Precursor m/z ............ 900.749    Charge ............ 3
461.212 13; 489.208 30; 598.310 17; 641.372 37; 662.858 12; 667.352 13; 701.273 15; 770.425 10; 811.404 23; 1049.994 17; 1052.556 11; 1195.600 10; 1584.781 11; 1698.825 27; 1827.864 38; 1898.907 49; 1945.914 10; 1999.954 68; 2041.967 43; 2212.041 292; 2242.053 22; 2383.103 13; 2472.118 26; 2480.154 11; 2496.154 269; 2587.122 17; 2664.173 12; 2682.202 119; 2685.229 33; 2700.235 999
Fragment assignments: 641.372 is y5; 1195.600 is y10; 598.310 is y10++; 1584.781 is y13 +TC[+57.0215]K; 1698.825 is y14 +N; 1827.864 is y15 +E; 1898.907 is y16 +A; 1999.954 is y17 +T; 2242.053 is y19 +NQ; 2472.118 is y21 +DD; 2587.122 is y22 +D; 701.273 is b6; 2700.235 is prec
Candidate: LDDDNQTAENTC[+57.0215]KPAEEQPQQLR - 90%
Modifications: carbamidomethylation on C12; Molecular formula: C108H174N34O45S; Calculated monoisotopic mass: 2699.2093 Da; Share of listed intensity explained: 59%; Cleavages seen: 10 of 22; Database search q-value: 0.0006; Source protein: Sperm-associated microtubule inner protein 10 (Spmip10, Q9D9I1); Taxon: Mus musculus

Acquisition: Origin (species): Mus musculus. Sample conditions: material: sperm from caudal epididymis; time: 8 weeks old; multiplexed genotypes: Tmem232 knockout and wild type. Proteolysis was carried out with trypsin. Instrument of acquisition: timsTOF Pro. Fragment m/z values are singly charged equivalents where a charge could be assigned, and as recorded otherwise.